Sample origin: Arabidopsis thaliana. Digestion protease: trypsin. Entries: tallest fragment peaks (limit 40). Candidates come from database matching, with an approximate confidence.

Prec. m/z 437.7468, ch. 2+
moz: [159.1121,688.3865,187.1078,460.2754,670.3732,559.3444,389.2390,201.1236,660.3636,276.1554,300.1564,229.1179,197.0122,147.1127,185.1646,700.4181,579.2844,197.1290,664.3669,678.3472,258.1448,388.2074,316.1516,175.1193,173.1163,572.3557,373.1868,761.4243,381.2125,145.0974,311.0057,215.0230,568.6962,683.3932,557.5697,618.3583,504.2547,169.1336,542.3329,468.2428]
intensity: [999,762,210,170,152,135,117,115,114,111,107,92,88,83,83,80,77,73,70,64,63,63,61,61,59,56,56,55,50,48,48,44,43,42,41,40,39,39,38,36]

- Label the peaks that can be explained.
  147.11,y1
276.16,y2
389.24,y3
460.28,y4
559.34,y5
688.39,y6
187.11,b2
316.15,b3
258.14,y2-H2O
670.37,y6-H2O
468.24,b5-H2O
159.11,a2
201.12,int VE-CO
229.12,int VE
300.16,int EVA

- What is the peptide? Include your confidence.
  SVEVALEK
Chance of being right: 99%

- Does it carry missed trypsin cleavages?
  No site was missed.

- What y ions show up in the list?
  y1, y2, y3, y4, y5 and y6.

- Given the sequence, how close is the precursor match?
  Theoretical m/z = 437.7477, thus error = -1.9 ppm.

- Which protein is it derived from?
  Midasin (MDN1, A0A1P8AUY4), residues 1456 to 1463 (shared; other genes: 4).